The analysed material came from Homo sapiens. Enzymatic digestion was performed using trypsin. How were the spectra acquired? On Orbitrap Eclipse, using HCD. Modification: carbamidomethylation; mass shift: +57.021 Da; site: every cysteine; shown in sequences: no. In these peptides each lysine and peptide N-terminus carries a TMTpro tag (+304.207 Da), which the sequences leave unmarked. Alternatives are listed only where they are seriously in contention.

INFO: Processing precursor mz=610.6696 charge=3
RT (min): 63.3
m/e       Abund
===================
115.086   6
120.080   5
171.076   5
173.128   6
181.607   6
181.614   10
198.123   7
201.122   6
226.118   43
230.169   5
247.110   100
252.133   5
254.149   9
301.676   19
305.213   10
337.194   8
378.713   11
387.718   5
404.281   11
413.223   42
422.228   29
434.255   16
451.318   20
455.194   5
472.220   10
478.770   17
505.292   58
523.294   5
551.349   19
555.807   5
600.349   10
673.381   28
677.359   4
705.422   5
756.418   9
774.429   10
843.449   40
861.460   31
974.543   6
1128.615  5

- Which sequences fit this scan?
  EAPATSIATVLPQPM (confidence 0.99)

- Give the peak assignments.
  247.11 is y2; 505.29 is b2; 226.12 is internal PQ; 843.45 is b6-H2O; 861.46 is b6; 673.38 is b4; 434.26 is b1; 472.22 is y4; 305.21 is cleaved tag; 774.43 is b5; 756.42 is b5-H2O; 198.12 is internal PQ-CO; 201.12 is internal SI; 173.13 is internal SI-CO; 974.54 is b7; 1128.62 is b9-H2O; 455.19 is y4-NH3